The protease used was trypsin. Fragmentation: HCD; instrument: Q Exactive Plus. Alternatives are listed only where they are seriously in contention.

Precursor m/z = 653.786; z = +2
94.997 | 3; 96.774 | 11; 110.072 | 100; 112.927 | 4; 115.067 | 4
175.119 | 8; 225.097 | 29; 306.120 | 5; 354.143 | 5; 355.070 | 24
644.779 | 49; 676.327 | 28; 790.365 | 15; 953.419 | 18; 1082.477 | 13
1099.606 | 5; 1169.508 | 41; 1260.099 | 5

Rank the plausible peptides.
HSEYNPSSTER
Reliability: almost certain, 99%

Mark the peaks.
175.119 (y1 +R) | 676.327 (y6) | 790.365 (y7 +N) | 953.419 (y8 +Y) | 1082.477 (y9 +E) | 1169.508 (y10 +S) | 225.097 (b2 +HS) | 354.143 (b3 +E) | 644.779 (precursor-18^2) | 110.072 (imm(H))